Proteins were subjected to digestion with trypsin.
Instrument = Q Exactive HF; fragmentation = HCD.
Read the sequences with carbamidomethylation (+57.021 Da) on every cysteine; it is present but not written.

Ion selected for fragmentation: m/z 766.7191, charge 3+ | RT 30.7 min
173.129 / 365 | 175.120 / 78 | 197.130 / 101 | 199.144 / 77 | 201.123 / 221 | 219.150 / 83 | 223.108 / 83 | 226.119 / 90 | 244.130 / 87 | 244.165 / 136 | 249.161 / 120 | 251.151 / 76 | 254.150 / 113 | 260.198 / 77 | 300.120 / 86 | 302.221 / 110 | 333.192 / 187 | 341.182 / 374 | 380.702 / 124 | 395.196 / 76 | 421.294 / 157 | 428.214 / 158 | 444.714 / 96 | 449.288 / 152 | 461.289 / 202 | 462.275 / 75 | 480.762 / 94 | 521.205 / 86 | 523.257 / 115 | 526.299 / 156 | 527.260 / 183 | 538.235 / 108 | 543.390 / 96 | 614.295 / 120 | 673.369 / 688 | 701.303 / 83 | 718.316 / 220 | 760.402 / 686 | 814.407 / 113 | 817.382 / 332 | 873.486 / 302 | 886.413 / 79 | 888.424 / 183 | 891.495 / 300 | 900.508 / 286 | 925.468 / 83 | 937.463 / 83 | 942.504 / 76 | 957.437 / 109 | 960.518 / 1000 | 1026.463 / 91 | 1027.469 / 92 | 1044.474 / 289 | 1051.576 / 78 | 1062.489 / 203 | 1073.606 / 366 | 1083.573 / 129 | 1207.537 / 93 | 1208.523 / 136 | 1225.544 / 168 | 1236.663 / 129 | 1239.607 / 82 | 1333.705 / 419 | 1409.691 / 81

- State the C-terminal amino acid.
  That is lysine (K).

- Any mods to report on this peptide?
  Yes, the peptide has cyclisation to pyroglutamate on the N-terminus.

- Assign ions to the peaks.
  {"y2+ +WK": 333.192, "y3+ +K": 461.289, "y5+ +PD": 673.369, "y6+ +S": 760.402, "y6++": 380.702, "y7+ +L": 873.486, "y8+ +S": 960.518, "y8++": 480.762, "y9+ +L": 1073.606, "y10+ +Y": 1236.663, "b6+": 718.316, "b7+ +V": 817.382, "b8+ +A": 888.424, "b8++": 444.714, "b10+ +SS": 1062.489, "b11+ +Y": 1225.544, "y8-H2O+": 942.504, "b9-H2O+": 957.437, "b10-H2O+": 1044.474, "b11-H2O+": 1207.537, "b11-NH3+": 1208.523, "int. LS-CO": 173.129, "int. LS": 201.123, "int. DK": 244.130, "int. SPD": 300.120, "int. PDK": 341.182, "int. SPDK": 428.214, "int. KYVA": 462.275, "int. PDKW": 527.260}

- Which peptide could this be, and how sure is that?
  (-17.03)-QSNNKYVASSYLSLSPDKWK, probability 0.99

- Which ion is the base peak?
  The peak at m/z 960.518 is y8+: the last 8 residues (SLSPDKWK), charge 1+.

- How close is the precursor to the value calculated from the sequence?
  Since the calculated m/z is 766.7182, the error works out to +1.2 ppm.

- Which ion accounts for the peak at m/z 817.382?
  It is b7+ at m/z 817.382: the first 7 residues (QSNNKYV), charge 1+.